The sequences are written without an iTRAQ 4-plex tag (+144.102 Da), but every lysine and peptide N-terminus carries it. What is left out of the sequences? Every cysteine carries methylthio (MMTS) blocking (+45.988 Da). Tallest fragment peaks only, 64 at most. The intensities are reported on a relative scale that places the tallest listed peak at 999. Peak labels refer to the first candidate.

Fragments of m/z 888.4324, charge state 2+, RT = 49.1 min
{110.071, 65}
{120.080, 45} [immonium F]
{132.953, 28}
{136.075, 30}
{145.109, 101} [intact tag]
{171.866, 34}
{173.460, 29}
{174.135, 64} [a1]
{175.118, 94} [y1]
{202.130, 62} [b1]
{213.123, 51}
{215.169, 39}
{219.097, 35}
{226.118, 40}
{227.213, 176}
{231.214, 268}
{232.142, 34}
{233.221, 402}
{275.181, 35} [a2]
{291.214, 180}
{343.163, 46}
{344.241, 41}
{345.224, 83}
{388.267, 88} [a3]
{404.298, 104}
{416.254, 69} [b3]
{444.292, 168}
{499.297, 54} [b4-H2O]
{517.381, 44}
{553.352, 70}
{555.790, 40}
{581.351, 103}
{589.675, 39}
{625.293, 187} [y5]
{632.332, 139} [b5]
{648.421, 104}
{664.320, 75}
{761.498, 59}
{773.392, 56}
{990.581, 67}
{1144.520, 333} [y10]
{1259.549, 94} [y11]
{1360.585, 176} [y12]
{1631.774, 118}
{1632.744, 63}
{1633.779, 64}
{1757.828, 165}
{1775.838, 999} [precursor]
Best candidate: GTLTDGTVFDSSFER
Conf.: 90%
Elemental formula: C74[13C]3H118N19[15N]O28
Calculated mass: 1774.8495 Da
Precursor error: +0.4 ppm
Matched intensity: 47%
Backbone bonds with an ion: 6 of 14
Neutral mass: 1774.850 Da
Order not fixed by the main ion series: T2-L3, G6-D10, S11-E14

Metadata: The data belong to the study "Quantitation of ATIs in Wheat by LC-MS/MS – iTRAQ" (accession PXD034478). Species listed for the study: Triticum aestivum and Triticum turgidum subsp. durum. Flour extracted with 50% 1-propanol/Tris/DTT (total extractable protein), acetone precipitation, trypsin digestion, iTRAQ 4-plex labelling, high-pH RP fractionation into 12 fractions, nanoLC on PepMap C18 with Q Exactive HF DDA. The sample: material: wholemeal flour (grain); extract: total extractable protein (50% 1-propanol, Tris-HCl, DTT), tryptic peptides; itraq mix: control cultivar (114, 116) and ATI-silenced line (115, 117). The proteins were cleaved with trypsin. What were the spectra measured on? Q Exactive HF.